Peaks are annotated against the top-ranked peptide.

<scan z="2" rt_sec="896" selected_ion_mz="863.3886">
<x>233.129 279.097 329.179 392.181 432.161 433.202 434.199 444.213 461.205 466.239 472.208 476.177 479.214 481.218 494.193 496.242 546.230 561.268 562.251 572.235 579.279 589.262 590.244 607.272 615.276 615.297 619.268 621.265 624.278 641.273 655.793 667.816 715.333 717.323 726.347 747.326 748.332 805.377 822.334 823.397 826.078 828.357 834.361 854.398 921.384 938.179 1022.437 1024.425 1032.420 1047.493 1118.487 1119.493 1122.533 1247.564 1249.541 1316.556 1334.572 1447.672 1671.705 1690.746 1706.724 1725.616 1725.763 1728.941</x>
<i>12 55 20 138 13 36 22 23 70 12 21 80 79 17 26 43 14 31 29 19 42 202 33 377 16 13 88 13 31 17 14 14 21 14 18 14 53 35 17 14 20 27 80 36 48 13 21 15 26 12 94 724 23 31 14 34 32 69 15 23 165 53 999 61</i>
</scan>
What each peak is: 433.202: y3; 562.251: y4; 619.268: y5; 747.326: y6; 834.361: y7; 921.384: y8; 461.205: y8 2+; 1022.437: y9; 1119.493: y10; 1247.564: y11; 624.278: y11 2+; 1334.572: y12; 1447.672: y13; 279.097: b2; 392.181: b3; 479.214: b4; 607.272: b5; 805.377: b7; 615.276: y11-H2O 2+; 1316.556: y12-H2O; 715.333: y13-H2O 2+; 589.262: b5-H2O; 590.244: b5-NH3; 579.279: a5; 1725.763: prec
Interpretation: YDLSQPTSSQGEEER
How sure: 99%
Mods: none; Formula: C70H108N20O31; Share of listed intensity explained: 74%; Backbone bonds with an ion: 11 of 14; From protein: Coiled-coil domain-containing protein 80 (Ccdc80, Q8R2G6)

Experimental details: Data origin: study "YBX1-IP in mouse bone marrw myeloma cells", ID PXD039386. The sample comes from Mus musculus. Recorded for this sample: material: bone marrow myeloma cells; treatment: immunoprecipitation with anti-YBX1 antibody; extract: YBX1 immunoprecipitate, in-gel trypsin digest. Peptides were produced with trypsin as the protease. Data were collected with CID fragmentation on Q Exactive HF.